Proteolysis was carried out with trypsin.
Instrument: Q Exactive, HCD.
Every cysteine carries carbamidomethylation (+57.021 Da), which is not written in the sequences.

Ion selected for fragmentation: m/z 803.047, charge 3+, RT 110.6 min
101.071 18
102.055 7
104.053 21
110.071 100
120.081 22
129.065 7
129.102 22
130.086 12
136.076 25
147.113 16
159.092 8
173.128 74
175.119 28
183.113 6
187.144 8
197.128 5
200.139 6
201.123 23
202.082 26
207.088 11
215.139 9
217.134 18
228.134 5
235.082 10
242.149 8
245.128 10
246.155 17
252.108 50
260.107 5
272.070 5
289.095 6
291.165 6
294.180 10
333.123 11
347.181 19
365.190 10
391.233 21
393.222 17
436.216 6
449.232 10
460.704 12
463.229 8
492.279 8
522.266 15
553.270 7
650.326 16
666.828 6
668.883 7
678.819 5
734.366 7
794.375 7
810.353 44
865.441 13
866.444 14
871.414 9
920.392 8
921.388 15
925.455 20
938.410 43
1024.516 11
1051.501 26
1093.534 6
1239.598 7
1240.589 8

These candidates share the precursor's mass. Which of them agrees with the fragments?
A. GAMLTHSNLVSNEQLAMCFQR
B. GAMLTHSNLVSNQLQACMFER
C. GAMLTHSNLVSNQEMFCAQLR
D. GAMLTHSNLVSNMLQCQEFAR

Candidate D. Looking at matched b and y ions, we get 6 for A, 6 for B, 6 for C and 14 for D.

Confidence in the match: near certain
Matched peaks: 110.071 (Imm-H), 810.353 (y6), 938.410 (y7), 175.119 (y1), 202.082 (int(SN)), 1051.501 (y8), 120.081 (Imm-F), 104.053 (Imm-M), 925.455 (b9), 217.134 (int(ML-CO)), 101.071 (a2), 393.222 (y3), 246.155 (y2), 650.326 (y5), 522.266 (y4), 921.388 (y7-NH3), 460.704 (y7-H2O^2+), 1024.516 (b10), 333.123 (int(SNM)), 245.128 (int(ML)), 215.139 (int(LT)), 920.392 (y7-H2O), 463.229 (b9^2+), 187.144 (int(LT-CO)), 242.149 (int(LQ)), 102.055 (Imm-E), 129.065 (b2), 200.139 (int(NL-CO)), 1093.534 (b11-H2O), 289.095 (int(QC)), 228.134 (int(NL)), 197.128 (int(LT-H2O)), 678.819 (b13^2+), 260.107 (b3)